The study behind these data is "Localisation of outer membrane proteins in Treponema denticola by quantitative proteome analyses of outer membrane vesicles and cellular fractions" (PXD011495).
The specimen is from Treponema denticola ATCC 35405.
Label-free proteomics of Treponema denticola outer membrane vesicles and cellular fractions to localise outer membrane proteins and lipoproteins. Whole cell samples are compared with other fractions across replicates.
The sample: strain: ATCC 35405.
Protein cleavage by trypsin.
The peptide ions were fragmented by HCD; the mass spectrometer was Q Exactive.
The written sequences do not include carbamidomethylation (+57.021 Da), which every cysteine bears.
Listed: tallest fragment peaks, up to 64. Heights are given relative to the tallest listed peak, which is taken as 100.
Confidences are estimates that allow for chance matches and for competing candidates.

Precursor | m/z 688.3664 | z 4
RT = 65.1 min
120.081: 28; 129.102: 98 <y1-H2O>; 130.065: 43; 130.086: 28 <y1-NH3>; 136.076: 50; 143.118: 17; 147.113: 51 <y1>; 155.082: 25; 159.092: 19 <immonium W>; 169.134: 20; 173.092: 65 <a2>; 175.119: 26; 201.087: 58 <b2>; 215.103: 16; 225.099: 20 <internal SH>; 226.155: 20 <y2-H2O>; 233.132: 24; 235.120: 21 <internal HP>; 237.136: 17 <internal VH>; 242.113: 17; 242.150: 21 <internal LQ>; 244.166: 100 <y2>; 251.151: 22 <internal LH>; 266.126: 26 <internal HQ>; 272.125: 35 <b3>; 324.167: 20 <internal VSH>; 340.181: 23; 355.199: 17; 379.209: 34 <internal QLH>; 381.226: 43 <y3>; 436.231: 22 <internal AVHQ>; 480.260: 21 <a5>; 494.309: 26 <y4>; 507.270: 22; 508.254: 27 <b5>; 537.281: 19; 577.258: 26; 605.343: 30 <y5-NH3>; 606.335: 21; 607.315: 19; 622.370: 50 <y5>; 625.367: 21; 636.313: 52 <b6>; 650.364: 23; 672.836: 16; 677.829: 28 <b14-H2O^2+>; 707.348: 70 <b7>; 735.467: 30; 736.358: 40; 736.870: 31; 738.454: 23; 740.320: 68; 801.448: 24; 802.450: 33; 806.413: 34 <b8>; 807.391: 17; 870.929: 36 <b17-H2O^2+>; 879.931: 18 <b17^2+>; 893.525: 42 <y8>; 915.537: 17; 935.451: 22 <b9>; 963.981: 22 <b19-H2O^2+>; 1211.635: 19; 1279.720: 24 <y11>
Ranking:
* AEAVHQAVEGGVSHVWTVSALQLHPK (confidence 99%)
Mods: none
Molecular formula: C123H192N36O36
Precursor error: +2.4 ppm
Source protein: Glucosamine-6-phosphate deaminase (nagB, Q73QV6)
Protein positions: 209-234
Stretches of unproven order: A1-E2, V4-H5, G10-V15, W16-T17, S19-L21